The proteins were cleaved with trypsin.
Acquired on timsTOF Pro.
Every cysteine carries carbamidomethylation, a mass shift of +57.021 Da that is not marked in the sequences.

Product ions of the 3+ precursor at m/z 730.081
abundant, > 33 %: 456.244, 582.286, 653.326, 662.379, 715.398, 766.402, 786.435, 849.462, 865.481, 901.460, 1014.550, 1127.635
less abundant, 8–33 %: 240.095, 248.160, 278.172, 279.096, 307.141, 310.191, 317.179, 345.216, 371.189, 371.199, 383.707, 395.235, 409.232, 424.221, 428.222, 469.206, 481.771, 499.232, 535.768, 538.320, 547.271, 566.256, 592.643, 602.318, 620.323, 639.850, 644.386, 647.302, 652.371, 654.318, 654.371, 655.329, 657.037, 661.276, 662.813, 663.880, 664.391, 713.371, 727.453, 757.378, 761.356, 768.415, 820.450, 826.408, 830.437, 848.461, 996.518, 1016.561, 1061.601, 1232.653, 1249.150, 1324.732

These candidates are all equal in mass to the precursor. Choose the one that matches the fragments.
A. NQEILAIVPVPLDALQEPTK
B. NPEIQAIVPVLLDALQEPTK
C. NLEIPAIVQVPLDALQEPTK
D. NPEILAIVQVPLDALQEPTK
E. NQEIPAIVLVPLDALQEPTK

Select B (NPEIQAIVPVLLDALQEPTK).

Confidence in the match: confident, 98%
Peak assignments: 248.16 y2, 345.22 y3, 371.19 EIQ internal, 456.24 y4-18, 538.32 PVLLD internal, 582.29 b5, 602.32 y5, 652.37 PEIQAI internal, 653.33 b6, 662.38 y12(2+), 715.40 y6, 766.40 b7, 768.42 y7-18, 786.44 y7, 848.46 b8-17, 865.48 b8, 901.46 y8, 996.52 y9-18, 1014.55 y9, 1061.60 b10, 1127.64 y10